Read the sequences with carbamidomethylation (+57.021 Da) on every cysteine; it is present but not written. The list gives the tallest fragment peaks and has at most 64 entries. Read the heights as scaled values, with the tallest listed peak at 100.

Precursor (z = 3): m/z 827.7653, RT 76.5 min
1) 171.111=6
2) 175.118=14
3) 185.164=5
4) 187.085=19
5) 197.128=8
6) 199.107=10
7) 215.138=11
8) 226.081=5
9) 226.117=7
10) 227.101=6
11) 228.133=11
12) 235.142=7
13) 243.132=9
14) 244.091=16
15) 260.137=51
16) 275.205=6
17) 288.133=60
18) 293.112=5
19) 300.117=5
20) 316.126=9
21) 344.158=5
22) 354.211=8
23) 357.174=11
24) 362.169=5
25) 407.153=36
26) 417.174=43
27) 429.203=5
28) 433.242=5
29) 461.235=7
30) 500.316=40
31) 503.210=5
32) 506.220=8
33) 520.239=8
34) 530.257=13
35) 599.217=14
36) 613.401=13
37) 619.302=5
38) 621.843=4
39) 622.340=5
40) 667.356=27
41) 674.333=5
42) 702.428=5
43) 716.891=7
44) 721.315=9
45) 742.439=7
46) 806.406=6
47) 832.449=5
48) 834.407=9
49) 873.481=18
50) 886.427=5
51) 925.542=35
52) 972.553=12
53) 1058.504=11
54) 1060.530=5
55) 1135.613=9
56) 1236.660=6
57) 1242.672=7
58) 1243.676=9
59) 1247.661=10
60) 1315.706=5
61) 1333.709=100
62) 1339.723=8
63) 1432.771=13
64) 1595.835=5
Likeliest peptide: TWEILNEYVPTYVMELPQKK 0.99
Modified residues: none
Intensity explained: 75%
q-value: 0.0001
Observed mass: 2480.274 Da
Ions assigned:
internal PT-CO 171.111
internal VP 197.128
internal PT 199.107
internal EI-CO 215.138
internal NE-H2O 226.081
internal PQ 226.117
internal LN 228.133
internal EI 243.132
internal NE 244.091
a2 260.137
y2 275.205
b2 288.133
internal EY 293.112
internal WE 316.126
internal PTY-H2O 344.158
internal PQK 354.211
internal LNE 357.174
internal PTY 362.169
internal NEY 407.153
b3 417.174
internal YVPT 461.235
y4 500.316
internal NEYV 506.220
internal LNEY 520.239
b4 530.257
y5 613.401
y11^2 667.356
y12^2 716.891
internal PTYVME 721.315
y6 742.439
y7 873.481
b7 886.427
y8 972.553
y9 1135.613
y10 1236.660
y11-H2O 1315.706
y11 1333.709
y12 1432.771
y13 1595.835

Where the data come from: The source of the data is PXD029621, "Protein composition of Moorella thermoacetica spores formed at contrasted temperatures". This sample is of Moorella thermoacetica ATCC 39073 origin. Sample conditions: strain: ATCC 39073; material: spores; treatment: sporulation at 55 °C; medium: meat liver agar; extract: total spore protein extract. For digestion, trypsin was used. Mass spectrometer Exactive Plus, fragmentation HCD.